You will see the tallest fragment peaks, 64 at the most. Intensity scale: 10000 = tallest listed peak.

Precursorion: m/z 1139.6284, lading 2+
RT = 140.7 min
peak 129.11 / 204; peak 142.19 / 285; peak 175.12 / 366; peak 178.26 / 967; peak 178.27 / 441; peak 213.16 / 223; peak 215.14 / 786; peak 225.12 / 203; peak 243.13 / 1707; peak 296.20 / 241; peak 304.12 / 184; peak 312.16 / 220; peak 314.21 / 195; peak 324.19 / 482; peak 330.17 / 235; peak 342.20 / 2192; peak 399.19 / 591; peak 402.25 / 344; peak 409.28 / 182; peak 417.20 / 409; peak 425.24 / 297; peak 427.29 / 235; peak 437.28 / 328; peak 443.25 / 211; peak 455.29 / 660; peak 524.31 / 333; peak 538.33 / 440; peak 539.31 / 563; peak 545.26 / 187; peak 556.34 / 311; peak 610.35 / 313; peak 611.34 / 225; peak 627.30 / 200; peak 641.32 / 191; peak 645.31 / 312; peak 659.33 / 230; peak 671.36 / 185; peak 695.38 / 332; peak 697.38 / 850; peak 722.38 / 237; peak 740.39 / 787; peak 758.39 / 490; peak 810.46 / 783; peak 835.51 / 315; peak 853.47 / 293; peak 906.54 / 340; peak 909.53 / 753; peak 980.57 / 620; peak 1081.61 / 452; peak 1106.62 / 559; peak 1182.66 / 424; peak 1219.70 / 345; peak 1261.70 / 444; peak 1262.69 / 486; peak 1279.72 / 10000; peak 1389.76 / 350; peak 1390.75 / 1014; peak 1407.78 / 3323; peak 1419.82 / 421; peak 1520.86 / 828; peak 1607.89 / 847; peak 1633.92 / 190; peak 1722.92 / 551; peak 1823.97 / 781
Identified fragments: 175.12 is y1 | 213.16 is internal LV | 215.14 is a2 | 225.12 is b2-H2O | 243.13 is b2 | 304.12 is internal TDS | 312.16 is internal ITD-H2O | 314.21 is a3 | 324.19 is b3-H2O | 330.17 is internal ITD | 342.20 is b3 | 402.25 is y3 | 417.20 is internal ITDS | 427.29 is a4 | 437.28 is b4-H2O | 455.29 is b4 | 538.33 is b5-H2O | 539.31 is y4 | 556.34 is b5 | 610.35 is y5 | 671.36 is b6 | 695.38 is y13-H2O(2+) | 697.38 is y6 | 740.39 is b7-H2O | 758.39 is b7 | 810.46 is y7 | 853.47 is b8-H2O | 909.53 is y8 | 980.57 is y9 | 1081.61 is y10 | 1182.66 is y11 | 1261.70 is y12-H2O | 1262.69 is y12-NH3 | 1279.72 is y12 | 1389.76 is y13-H2O | 1390.75 is y13-NH3 | 1407.78 is y13 | 1520.86 is y14 | 1607.89 is y15 | 1722.92 is y16 | 1823.97 is y17
Assignment: ELVITDSIQPTTAVLSAHNIR
Assignment confidence: 0.99
Modified residues: none
Formula: C99H168N28O33
Calculated monoisotopic mass: 2277.2329 Da
Error: +4.1 ppm
Bond coverage: 18 of 20
Source protein: Ribose-phosphate pyrophosphokinase (prsAch, Q2K5U6)
Protein's organism: Rhizobium etli
Residues whose order the peaks leave open: E1-L2, N19-I20

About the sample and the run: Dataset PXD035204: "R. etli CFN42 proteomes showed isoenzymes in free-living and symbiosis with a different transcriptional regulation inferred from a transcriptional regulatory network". Source organism: Rhizobium etli CFN 42. Sample conditions: strain: CFN42; material: bacteroids from root nodules; setting: symbiosis with Phaseolus vulgaris; time: 18 days post-inoculation. Protease: trypsin. Instrument: LTQ (fragmentation by HCD).